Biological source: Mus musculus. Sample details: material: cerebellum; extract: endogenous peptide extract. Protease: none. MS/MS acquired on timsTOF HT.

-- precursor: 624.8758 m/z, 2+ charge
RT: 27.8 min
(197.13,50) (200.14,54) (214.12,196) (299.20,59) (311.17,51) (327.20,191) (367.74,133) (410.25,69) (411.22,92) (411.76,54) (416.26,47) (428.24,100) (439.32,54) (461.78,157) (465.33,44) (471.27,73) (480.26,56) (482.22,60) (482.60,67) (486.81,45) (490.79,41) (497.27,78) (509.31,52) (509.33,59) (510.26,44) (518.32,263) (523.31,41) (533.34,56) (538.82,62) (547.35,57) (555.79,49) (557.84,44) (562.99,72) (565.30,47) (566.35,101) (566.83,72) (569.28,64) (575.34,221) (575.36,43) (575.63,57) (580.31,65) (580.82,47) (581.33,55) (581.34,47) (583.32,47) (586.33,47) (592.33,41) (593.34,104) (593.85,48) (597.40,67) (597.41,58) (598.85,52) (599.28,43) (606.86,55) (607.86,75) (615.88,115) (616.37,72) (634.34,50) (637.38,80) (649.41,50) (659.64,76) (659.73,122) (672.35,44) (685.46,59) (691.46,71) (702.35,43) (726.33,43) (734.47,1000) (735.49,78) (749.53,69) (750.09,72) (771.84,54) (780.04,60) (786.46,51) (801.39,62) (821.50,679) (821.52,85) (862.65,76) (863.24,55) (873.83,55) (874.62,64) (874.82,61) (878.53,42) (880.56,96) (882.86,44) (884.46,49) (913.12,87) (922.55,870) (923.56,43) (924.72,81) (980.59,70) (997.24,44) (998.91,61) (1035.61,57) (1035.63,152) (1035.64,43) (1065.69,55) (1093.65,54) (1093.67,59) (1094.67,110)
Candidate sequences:
#1 VNITSPVRLIH | 99%
Modifications: none | Molecular formula: C56H97N17O15 | Theoretical neutral mass: 1247.7350 Da | Protein: Hepatic and glial cell adhesion molecule (Hepacam, Q640R3) | Residues: 34-44 | Precursor neutral mass: 1247.737 Da | Order taken from the database: P6-L9
Ion assignments:
- y6, 734.47
- y6(2+), 367.74
- y7, 821.50
- y8, 922.55
- y8(2+), 461.78
- y9, 1035.63
- y9(2+), 518.32
- y10(2+), 575.34
- b2, 214.12
- b3, 327.20
- b4, 428.24
- b9, 980.59
- b9(2+), 490.79
- b10, 1093.67
- b10(2+), 547.35
- y9-H2O(2+), 509.31
- y10-NH3(2+), 566.83
- b4-H2O, 410.25
- b4-NH3, 411.22
- b5-H2O, 497.27
- b10-NH3(2+), 538.82
- a3, 299.20
- precursor-H2O(2+), 615.88
- precursor-NH3(2+), 616.37
- internal PV, 197.13